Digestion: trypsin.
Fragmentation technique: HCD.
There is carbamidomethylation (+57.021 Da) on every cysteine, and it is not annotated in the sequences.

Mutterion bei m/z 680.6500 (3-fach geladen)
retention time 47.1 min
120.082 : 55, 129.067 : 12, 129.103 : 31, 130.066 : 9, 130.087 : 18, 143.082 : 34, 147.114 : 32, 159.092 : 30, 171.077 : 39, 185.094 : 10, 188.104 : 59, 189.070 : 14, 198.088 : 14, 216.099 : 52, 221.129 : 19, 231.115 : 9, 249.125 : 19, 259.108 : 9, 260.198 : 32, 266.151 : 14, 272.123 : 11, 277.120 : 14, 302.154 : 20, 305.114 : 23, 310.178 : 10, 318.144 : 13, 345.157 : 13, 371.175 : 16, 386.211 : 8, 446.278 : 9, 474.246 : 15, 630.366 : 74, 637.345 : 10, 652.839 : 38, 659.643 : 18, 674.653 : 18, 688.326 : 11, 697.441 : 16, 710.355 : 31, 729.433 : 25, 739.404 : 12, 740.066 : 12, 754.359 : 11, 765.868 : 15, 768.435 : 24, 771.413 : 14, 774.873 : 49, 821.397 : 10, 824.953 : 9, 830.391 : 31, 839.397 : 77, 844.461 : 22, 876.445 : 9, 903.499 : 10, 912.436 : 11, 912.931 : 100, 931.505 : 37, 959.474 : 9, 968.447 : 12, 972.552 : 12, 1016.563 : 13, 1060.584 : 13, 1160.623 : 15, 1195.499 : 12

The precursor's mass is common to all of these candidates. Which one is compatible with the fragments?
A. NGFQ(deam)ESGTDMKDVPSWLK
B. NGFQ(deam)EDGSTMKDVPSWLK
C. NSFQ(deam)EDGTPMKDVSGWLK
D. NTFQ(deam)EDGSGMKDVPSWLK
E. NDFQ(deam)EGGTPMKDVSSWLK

Chosen: D (NTFQ(deam)EDGSGMKDVPSWLK). How many b and y ions does each candidate match? 7 for A, 7 for B, 4 for C, 14 for D and 3 for E.

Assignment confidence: 90%
Identified fragments:
| m/z | ion |
|---|---|
| 120.082 | Imm-F |
| 129.103 | y1-H2O+ |
| 130.087 | y1-NH3+ |
| 147.114 | y1+ |
| 159.092 | Imm-W |
| 185.094 | int. PS |
| 188.104 | a2+ |
| 189.070 | int. GM |
| 198.088 | b2-H2O+ |
| 216.099 | b2+ |
| 221.129 | int. TF-CO |
| 231.115 | int. TF-H2O |
| 249.125 | int. TF |
| 260.198 | y2+ |
| 277.120 | int. FQ(deam) |
| 345.157 | b3-H2O+ |
| 371.175 | int. PSW |
| 446.278 | y3+ |
| 630.366 | y5+ |
| 652.839 | y12++ |
| 674.653 | p-H2O+++ |
| 710.355 | y13++ |
| 729.433 | y6+ |
| 765.868 | y14-H2O++ |
| 774.873 | y14++ |
| 830.391 | y15-H2O++ |
| 839.397 | y15++ |
| 844.461 | y7+ |
| 912.931 | y16++ |
| 972.552 | y8+ |
| 1160.623 | y10+ |